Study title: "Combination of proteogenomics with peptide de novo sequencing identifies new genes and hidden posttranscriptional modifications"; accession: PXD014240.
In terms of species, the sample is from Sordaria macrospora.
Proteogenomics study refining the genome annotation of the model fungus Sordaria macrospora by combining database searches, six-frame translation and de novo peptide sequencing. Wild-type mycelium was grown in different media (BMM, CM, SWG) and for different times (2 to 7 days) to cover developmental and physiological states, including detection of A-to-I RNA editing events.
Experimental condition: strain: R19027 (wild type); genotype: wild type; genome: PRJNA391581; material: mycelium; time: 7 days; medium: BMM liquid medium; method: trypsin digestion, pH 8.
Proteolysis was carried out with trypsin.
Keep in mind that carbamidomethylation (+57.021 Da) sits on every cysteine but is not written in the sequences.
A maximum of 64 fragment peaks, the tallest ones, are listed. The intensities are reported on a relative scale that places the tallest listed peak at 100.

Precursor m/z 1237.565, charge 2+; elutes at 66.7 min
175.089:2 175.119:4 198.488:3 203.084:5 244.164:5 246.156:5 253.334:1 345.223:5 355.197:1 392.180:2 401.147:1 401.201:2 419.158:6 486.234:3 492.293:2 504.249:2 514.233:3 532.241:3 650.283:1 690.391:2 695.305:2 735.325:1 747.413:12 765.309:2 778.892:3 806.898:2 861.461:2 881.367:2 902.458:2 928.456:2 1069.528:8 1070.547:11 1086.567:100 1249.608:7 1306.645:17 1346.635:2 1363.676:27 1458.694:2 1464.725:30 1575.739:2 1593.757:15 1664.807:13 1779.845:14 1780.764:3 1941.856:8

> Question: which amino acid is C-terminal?
Arginine [R].

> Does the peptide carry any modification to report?
No.

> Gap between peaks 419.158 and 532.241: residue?
The residue matching the gap of 113.083 is leucine or isoleucine (L/I), residue mass 113.084.

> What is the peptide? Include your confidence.
AMTDLYDAETGGYPQNGPTFVAR
Conf.: 99%

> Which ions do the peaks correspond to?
{"y10+": 1086.567, "y14+": 1464.725, "y13+": 1363.676, "y12+": 1306.645, "y15+": 1593.757, "y17+": 1779.845, "y16+": 1664.807, "y7+": 747.413, "y10-NH3+": 1069.528, "b4+": 419.158, "y3+": 345.223, "y2+": 246.156, "b2+": 203.084, "y1+": 175.119, "b5+": 532.241, "b5-H2O+": 514.233, "a2+": 175.089, "y13-NH3+": 1346.635, "a5+": 504.249, "y8+": 861.461, "b8+": 881.367, "b6+": 695.305, "y6+": 690.391, "y15-H2O+": 1575.739, "internal-DLY": 392.180, "y4+": 492.293, "b4-H2O+": 401.147}

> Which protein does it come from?
Glutaminase GtaA (SMACR_06286, A0A8S8ZZ04), residues 651 to 673.

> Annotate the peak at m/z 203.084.
Peak m/z 203.084 -> b2+: the first 2 residues (AM), charge 1+.